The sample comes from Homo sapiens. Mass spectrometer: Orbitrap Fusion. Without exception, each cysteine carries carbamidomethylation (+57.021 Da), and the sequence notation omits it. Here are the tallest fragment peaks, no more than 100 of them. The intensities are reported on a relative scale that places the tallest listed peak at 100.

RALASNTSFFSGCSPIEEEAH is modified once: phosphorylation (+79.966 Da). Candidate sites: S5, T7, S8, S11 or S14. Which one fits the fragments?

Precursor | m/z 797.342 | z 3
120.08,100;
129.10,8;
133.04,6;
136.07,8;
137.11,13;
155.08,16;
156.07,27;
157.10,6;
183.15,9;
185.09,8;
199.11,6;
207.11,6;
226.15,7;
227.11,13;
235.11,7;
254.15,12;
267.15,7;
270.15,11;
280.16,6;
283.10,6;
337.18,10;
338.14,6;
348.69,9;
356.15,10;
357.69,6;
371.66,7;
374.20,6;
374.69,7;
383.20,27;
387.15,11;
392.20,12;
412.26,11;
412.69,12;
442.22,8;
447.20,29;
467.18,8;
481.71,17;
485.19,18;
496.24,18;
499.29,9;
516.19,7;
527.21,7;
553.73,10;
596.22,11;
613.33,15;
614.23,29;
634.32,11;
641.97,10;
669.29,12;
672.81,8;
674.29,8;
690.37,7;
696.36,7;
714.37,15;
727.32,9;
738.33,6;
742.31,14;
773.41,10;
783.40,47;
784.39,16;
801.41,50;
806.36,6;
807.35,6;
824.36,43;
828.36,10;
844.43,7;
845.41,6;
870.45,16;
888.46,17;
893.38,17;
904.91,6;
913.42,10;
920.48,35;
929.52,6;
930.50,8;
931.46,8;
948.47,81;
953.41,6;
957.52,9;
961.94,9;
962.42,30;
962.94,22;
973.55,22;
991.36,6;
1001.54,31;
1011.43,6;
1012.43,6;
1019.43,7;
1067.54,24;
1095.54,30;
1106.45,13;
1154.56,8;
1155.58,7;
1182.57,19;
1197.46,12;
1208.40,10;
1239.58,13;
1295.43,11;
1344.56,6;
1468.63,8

With the modification on S14 there is a fit to b11 at 1182.57, y10 at 1208.40 and b12 at 1239.58; with it on S11 there is not. For b8 at 801.41, b9 at 948.47 and b10 at 1095.54, S14 gives a match and placement on S8 gives none. It is S14, and not T7, that fits b8 at 801.41, b9 at 948.47 and b10 at 1095.54. The peptide is RALASNTSFFSGCS(ph)PIEEEAH; the site is S14.

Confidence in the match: 99%
Fragment assignments: 120.08 -> F immonium, 133.04 -> C(cam) immonium, 156.07 -> y1, 207.11 -> int SF-CO, 227.11 -> y2, 235.11 -> int SF, 338.14 -> y3-H2O, 348.69 -> b7-H2O++, 356.15 -> y3, 357.69 -> b7++, 392.20 -> b8-H2O++, 412.26 -> b4, 412.69 -> y7++, 447.20 -> y8-H3PO4++, 467.18 -> y4-H2O, 485.19 -> y4, 499.29 -> b5, 527.21 -> y9-H3PO4++, 596.22 -> y5-H2O, 613.33 -> b6, 614.23 -> y5, 669.29 -> int PIEEEA, 696.36 -> b7-H2O, 714.37 -> b7, 727.32 -> y6, 773.41 -> a8, 783.40 -> b8-H2O, 784.39 -> b8-NH3, 801.41 -> b8, 806.36 -> y7-H2O, 824.36 -> y7, 893.38 -> y8-H3PO4, 920.48 -> a9, 931.46 -> b9-NH3, 948.47 -> b9, 953.41 -> b17++, 991.36 -> y8, 1067.54 -> a10, 1095.54 -> b10, 1182.57 -> b11, 1197.46 -> y11-H3PO4, 1208.40 -> y10, 1239.58 -> b12, 1295.43 -> y11, 1468.63 -> b14-H3PO4